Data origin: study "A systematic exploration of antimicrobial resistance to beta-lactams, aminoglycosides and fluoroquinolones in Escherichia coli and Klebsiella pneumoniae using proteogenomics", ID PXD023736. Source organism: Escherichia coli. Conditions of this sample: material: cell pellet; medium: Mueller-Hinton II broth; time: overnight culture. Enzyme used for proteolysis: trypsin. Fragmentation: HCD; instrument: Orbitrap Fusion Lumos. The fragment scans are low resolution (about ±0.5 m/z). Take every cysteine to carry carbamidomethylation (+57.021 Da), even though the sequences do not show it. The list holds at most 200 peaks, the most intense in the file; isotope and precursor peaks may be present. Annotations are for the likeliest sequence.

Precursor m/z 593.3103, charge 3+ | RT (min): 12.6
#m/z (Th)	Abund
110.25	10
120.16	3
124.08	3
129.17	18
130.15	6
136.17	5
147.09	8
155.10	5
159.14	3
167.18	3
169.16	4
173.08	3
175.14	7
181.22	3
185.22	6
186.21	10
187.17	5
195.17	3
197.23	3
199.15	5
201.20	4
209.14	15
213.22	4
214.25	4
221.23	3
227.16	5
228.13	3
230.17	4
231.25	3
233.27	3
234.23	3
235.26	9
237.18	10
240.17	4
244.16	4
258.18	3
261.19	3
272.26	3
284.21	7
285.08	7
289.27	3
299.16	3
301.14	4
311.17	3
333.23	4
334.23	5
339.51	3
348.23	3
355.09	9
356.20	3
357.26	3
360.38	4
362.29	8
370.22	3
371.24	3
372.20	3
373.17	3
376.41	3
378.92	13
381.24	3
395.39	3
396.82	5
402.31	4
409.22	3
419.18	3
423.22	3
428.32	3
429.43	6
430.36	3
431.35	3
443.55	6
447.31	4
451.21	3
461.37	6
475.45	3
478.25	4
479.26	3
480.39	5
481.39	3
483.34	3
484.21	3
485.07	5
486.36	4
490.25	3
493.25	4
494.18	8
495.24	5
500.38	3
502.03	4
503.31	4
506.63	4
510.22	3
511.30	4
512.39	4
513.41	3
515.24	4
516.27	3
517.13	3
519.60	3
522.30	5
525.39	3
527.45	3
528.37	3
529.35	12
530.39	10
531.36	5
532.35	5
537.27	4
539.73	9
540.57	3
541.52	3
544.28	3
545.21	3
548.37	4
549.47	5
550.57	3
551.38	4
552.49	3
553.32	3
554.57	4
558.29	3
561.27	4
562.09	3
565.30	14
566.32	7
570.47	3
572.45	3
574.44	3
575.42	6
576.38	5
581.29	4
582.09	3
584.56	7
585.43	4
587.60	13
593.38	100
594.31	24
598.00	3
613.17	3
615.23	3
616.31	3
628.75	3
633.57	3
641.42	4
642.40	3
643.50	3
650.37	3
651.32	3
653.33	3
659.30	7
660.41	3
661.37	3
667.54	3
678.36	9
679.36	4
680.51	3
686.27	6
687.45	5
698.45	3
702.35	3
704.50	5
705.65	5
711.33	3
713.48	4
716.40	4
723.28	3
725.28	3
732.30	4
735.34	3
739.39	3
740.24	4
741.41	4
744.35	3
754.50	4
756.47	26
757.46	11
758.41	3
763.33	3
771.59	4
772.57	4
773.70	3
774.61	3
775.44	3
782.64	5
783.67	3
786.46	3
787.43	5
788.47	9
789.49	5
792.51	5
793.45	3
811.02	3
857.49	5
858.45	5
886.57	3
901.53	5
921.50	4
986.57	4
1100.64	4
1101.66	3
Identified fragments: 175.14 is y1, 209.14 is a2, 237.18 is b2, 289.27 is y2, 348.23 is b3-H2O, 378.92 is y6 2+, 402.31 is y3, 429.43 is y7 2+, 461.37 is b8 2+, 530.39 is y4, 565.30 is b5, 566.32 is b5 isotope, 587.60 is precursor-H2O 3+, 678.36 is b6, 679.36 is b6 isotope, 756.47 is y6, 757.46 is y6 isotope, 771.59 is y13 2+, 792.51 is b7, 793.45 is b7 isotope, 857.49 is y7, 921.50 is b8, 986.57 is y8, 1100.64 is y9, 1101.66 is y9 isotope
Candidate peptides:
1. HVEQALNETPEKLNR (confidence 0.99)
PTMs: none
Chemical formula: C75H124N24O26
Precursor mass error: -1.6 ppm
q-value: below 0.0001
From protein: Glucans biosynthesis glucosyltransferase H (mdoH, P62518)
Position in protein: 781-795
Species: Escherichia coli
Order not shown by the fragments: H1-V2, E3-A5, P10-E11